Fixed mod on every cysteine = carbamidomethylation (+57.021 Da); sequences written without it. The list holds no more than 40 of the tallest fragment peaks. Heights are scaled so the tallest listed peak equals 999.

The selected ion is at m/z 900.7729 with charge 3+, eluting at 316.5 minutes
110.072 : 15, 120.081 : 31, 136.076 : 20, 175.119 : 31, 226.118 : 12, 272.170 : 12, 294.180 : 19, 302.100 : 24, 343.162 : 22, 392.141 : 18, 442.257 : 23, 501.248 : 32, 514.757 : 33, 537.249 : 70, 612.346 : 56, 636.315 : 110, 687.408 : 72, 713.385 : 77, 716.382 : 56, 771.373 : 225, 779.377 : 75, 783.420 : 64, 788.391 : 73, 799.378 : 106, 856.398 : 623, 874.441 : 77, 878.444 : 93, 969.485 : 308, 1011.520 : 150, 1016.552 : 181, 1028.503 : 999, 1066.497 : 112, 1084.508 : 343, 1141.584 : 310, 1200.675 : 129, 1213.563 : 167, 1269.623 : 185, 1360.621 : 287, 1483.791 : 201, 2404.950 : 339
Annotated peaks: y1+ +R (175.119), y5+ (537.249), y6+ +V (636.315), y7+ +Y (799.378), y8+ +G (856.398), y9+ +L (969.485), y10+ +D (1084.508), y11+ +E (1213.563), y12+ +F (1360.621), b6+ (612.346), b10+ (1028.503), b10++ (514.757), b11+ +I (1141.584), y10-H2O+ (1066.497), internal GEVG (343.162), Imm-F (120.081), Imm-Y (136.076)
Top candidate: RGEVGLTADEIQAFEDLGYVMSGSR
Estimated confidence: very high, 99%
Modifications: none
Elemental formula: C115H182N32O41S
Cleavages seen: 12 of 24
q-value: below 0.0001
Source protein: Nuclear NF-kB activating protein, putative (BN1205_082120, V4Z0J5)
Protein's organism: Toxoplasma gondii
Observed mass: 2699.297 Da

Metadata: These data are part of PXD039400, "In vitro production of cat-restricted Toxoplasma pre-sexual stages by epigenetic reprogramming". The study covers Homo sapiens and Toxoplasma gondii RH. The protease used was trypsin. Data were collected on Q Exactive HF.